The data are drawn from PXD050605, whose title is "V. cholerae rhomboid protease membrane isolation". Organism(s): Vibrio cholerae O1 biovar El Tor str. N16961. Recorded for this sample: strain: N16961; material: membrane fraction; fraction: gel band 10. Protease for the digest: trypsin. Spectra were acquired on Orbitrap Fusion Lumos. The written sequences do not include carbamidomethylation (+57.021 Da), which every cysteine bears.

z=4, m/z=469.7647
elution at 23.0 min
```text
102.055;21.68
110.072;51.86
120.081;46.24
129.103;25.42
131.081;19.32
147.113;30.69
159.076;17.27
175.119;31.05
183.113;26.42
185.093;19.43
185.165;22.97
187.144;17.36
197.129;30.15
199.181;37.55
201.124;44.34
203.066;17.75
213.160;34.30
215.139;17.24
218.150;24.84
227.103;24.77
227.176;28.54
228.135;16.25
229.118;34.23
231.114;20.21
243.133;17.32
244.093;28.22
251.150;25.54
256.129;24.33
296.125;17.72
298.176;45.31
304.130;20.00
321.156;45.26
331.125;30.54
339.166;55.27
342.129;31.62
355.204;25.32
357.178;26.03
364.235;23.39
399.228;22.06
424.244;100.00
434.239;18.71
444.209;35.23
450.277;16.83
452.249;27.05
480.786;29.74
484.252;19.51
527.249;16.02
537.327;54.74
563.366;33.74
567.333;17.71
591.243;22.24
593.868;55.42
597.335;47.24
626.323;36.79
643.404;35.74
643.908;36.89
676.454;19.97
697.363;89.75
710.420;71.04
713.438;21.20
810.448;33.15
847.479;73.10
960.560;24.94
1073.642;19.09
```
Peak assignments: immonium E at 102.055; immonium H at 110.072; y1-H2O at 129.103; y1 at 147.113; a2 at 201.124; y2 at 218.150; b2 at 229.118; GM[Oxidation]V internal at 304.130; DSAG internal at 331.125; LIH internal at 364.235; y7²⁺ at 424.244; b5 at 444.209; y8²⁺ at 480.786; y4 at 484.252; b6-CH4SO at 527.249; y9²⁺ at 537.327; b6 at 591.243; y10²⁺ at 593.868; y5 at 597.335; y11²⁺ at 643.404; y11²⁺ 13C at 643.908; y6 at 710.420; y7 at 847.479; y8 at 960.560; y9 at 1073.642
Call: IDSAGM[Oxidation]VLLIHLIEHAK
Probability correct: 99%
Mods: oxidation on M6
Theoretical neutral mass: 1875.0288 Da
Mass error: +0.5 ppm
Bond coverage: 12 of 16
From protein: Anti-sigma B factor antagonist, putative (VC_2516, Q9KP60)
Residues: 52-68
Stretches of unproven order: I1-D2, S3-G5, E14-H15